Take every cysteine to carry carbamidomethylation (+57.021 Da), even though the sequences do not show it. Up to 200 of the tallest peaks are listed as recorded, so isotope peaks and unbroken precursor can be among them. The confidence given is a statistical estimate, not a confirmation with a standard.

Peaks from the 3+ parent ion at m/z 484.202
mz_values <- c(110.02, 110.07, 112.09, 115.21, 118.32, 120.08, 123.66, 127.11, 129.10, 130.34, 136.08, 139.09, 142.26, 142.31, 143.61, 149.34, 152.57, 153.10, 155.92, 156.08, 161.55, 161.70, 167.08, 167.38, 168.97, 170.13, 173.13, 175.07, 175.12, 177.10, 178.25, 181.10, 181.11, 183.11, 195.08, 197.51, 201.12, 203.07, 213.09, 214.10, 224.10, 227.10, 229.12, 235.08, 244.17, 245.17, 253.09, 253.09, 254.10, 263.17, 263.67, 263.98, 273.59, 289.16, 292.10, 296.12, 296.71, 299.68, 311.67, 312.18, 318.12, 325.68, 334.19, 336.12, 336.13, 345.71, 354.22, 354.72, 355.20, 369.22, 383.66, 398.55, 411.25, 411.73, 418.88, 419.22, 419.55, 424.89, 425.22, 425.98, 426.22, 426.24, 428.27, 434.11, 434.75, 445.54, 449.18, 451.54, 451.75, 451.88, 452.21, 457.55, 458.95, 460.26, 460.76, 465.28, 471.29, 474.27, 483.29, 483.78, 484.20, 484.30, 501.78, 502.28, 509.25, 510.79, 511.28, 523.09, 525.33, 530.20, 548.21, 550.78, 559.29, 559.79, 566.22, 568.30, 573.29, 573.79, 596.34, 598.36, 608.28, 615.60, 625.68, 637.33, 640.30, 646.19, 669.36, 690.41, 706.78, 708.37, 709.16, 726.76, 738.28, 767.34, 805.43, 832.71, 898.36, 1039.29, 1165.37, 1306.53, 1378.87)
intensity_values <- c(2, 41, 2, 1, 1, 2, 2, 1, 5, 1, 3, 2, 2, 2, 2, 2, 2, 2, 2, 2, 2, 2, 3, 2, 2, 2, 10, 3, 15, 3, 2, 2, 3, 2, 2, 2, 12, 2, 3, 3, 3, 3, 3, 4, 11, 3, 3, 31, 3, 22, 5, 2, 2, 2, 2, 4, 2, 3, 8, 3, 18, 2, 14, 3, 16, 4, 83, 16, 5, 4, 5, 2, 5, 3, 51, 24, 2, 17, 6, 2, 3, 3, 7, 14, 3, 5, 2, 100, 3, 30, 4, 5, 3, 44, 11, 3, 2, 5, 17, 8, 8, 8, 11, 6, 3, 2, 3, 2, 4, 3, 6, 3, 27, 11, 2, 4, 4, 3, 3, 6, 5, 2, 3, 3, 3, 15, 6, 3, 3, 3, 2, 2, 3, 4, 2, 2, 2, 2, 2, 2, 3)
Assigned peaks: 451.54: p-H3PO4³⁺, 354.22: y6-H3PO4²⁺, 460.26: y8-H3PO4²⁺, 110.07: H immonium, 253.09: b2, 451.88: p-H3PO4³⁺ M+1, 263.17: y4²⁺, 354.72: y6-H3PO4²⁺ M+1, 336.13: b3-H3PO4, 646.19: b5, 175.12: y1, 434.11: b3, 201.12: int(DL-CO), 460.76: y8-H3PO4²⁺ M+1, 484.20: p³⁺, 428.27: y3, 548.21: b5-H3PO4, 608.28: y10-H3PO4²⁺, 411.25: y3-NH3, 263.67: y4²⁺ M+1, 235.08: b2-H2O, 452.21: p-H3PO4³⁺ M+2, 525.33: y4, 213.09: int(PD), 411.73: y7-H3PO4²⁺, 509.25: y8²⁺, 254.10: b2 M+1, 229.12: int(DL), 112.09: R-NH3 immonium
Peptide call: HDT(+79.97)PDLS(+79.97)PPRR
Certainty: secure, 99%
Theoretical neutral mass: 1449.5803 Da
Matched intensity: 50%
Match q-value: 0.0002
From protein: BUD13 homolog (Bud13, Q8R149)
Protein's organism: Mus musculus
Observed mass: 1449.584 Da
Stretches of unproven order: H1-D2, P4-D5, L6-S7, P9-R10

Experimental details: The sample was obtained from Mus musculus. Sample details: material: cerebellar neural progenitor cells (primary culture); extract: phosphopeptides. Proteolysis: trypsin. Measurements were performed with LTQ Orbitrap Elite as the instrument.